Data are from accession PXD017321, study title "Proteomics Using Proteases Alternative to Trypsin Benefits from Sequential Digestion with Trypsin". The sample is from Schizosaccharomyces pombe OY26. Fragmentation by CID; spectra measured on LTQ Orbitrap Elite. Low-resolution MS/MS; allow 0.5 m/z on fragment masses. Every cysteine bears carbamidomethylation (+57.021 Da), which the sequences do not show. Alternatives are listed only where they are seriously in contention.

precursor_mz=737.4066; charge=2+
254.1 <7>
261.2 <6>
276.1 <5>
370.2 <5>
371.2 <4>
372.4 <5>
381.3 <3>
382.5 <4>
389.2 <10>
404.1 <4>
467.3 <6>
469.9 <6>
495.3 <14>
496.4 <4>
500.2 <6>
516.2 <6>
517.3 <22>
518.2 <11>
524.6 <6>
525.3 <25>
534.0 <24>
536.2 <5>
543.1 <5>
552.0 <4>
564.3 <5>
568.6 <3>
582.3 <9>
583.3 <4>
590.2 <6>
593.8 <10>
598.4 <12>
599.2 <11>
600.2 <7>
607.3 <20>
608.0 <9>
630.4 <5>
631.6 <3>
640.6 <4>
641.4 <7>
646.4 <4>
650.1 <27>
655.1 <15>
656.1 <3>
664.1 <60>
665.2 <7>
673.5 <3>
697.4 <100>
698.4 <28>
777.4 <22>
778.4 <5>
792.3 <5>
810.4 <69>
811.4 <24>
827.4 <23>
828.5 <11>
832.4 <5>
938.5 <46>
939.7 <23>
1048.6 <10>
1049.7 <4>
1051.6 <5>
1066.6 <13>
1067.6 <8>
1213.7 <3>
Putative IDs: {"PRQISDIKQFLE": 0.99}
Modified residues: none
Intensity explained: 63%
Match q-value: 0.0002
Protein: Large ribosomal subunit protein eL38A (rpl3801, Q9USR7)
Protein positions: 2-13
Protein's organism: Schizosaccharomyces pombe
Order not fixed by the main ion series: P1-R2, Q3-I4
Assignments:
254.1: b2
261.2: y2
389.2: y6++
467.3: a4
495.3: b4
496.4: b4 isotope
534.0: b9++
536.2: y4
564.3: b5-H2O
582.3: b5
583.3: b5 isotope
607.3: b10++
646.4: y5-H2O
664.1: b11++
697.4: b6
698.4: b6 isotope
777.4: y6
778.4: y6 isotope
810.4: b7
811.4: b7 isotope
938.5: b8
939.7: b8 isotope
1048.6: b9-H2O
1066.6: b9
1067.6: b9 isotope
1213.7: b10